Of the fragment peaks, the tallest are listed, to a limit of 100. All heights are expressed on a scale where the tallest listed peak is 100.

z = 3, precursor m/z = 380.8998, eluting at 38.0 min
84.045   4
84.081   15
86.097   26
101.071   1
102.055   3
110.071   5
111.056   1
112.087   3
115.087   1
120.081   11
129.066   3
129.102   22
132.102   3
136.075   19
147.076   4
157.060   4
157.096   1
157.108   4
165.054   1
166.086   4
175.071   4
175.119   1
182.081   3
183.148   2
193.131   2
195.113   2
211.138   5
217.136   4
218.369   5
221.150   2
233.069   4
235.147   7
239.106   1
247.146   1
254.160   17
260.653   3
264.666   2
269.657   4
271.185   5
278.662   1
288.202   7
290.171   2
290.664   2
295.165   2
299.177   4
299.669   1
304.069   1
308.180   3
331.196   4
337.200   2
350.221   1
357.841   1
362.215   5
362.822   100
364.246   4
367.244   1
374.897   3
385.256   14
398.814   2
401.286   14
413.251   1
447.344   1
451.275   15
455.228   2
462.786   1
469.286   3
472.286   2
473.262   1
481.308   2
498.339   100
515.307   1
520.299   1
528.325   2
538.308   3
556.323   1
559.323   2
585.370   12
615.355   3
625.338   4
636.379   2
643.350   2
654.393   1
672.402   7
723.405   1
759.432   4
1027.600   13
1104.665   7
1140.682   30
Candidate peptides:
- RPKSSSPIRL, probability 99%
Mods: none
Theoretical neutral mass: 1139.6775 Da
Precursor mass error: +0.1 ppm
Matched intensity: 48%
Cleavages seen: 8 of 9
Source protein: 1-phosphatidylinositol 3-phosphate 5-kinase (PIKFYVE, Q9Y2I7)
Residues: 1709-1718
Neutral mass: 1139.678 Da
Residues the ladder does not order: R1-P2
Ions assigned:
m/z 498.339: y4
m/z 1140.682: prec
m/z 86.097: Imm-L/I
m/z 254.160: b2
m/z 84.081: Imm-K-NH3
m/z 451.275: b4-H2O
m/z 401.286: y3
m/z 585.370: y5
m/z 235.147: b4++
m/z 288.202: y2
m/z 672.402: y6
m/z 269.657: b5-H2O++
m/z 625.338: b6-H2O
m/z 759.432: y7
m/z 364.246: b3-H2O
m/z 538.308: b5-H2O
m/z 615.355: a6
m/z 469.286: b4
m/z 132.102: y1
m/z 112.087: Imm-R-NH3
m/z 374.897: prec-H2O+++
m/z 481.308: y4-NH3
m/z 528.325: a5
m/z 643.350: b6
m/z 654.393: y6-H2O
m/z 367.244: internal PIR
m/z 278.662: b5++
m/z 556.323: b5

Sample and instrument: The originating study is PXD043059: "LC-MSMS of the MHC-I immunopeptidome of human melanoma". Origin (species): Homo sapiens. Recorded for this sample: extract: MHC class I immunoprecipitated peptides. The peptides were measured without protease digestion. The measurements were made on orbitrap.